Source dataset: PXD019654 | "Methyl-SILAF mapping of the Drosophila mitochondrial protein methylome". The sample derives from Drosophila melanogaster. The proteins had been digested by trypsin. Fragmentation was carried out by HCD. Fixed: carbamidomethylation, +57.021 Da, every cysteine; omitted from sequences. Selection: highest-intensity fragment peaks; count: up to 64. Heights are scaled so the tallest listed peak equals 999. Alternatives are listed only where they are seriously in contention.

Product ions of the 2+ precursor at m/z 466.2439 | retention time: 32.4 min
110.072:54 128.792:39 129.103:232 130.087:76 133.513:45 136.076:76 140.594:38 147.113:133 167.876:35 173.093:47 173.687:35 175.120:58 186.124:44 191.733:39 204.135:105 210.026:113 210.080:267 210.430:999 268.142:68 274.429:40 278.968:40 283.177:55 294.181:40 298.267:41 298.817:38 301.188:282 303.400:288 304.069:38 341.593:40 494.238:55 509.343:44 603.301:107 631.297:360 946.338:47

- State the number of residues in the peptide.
  8 amino acid residues.

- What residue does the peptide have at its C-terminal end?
  Lysine, written K.

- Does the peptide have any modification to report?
  Yes, it carries cyclisation to pyroglutamate on the N-terminus.

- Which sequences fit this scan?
  (-17.03)-QRPEHPGK
Confidence: 0.99

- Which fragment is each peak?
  {"imm H": 110.072, "y1-H2O": 129.103, "y1-NH3": 130.087, "y1": 147.113, "y2-H2O": 186.124, "y2": 204.135, "b2": 268.142, "y3-H2O": 283.177, "y3": 301.188, "b4": 494.238, "a5": 603.301, "b5": 631.297}

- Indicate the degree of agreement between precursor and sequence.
  Theoretical m/z = 466.2409, thus error = +6.5 ppm.